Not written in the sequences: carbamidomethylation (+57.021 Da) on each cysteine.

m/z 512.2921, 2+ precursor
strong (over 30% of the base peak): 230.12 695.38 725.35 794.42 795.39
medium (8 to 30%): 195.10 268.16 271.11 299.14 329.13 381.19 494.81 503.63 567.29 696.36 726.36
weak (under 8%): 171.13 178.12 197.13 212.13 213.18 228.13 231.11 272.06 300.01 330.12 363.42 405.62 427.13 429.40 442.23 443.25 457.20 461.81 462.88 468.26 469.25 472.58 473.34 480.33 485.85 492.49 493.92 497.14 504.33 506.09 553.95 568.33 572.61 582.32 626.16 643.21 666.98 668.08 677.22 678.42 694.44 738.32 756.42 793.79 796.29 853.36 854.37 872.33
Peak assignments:
  212.13 b2-H2O
  230.12 b2
  268.16 y2
  329.13 b3
  381.19 y3
  457.20 b4
  461.81 y8 2+
  480.33 y4
  567.29 y5
  568.33 y5 M+1
  643.21 b6
  678.42 y6-NH3
  695.38 y6
  696.36 y6 M+1
  738.32 b7-H2O
  756.42 b7
  794.42 y7
  795.39 y7 M+1
  853.36 b8-H2O
ID: TQVQSVIDK[+6.0201] - confident, 99%
Modified residues: a heavy SILAC label on K9; Chemical formula: C37[13C]6H76N12O16; Monoisotopic mass: 1022.5704 Da; Precursor error: -0.7 ppm; Matched intensity: 58%; Backbone bonds with an ion: 7 of 8; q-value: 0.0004; Protein match: Apolipoprotein A-I (Apoa1, Q00623); Position in protein: 248-256

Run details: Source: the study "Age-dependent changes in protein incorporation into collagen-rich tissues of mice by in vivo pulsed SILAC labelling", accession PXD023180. Sample from Mus musculus. Experimental condition: treatment: pulsed SILAC heavy lysine diet. Proteins were proteolysed with trypsin. Ions fragmented via CID. Fragment m/z values are accurate only to about 0.5.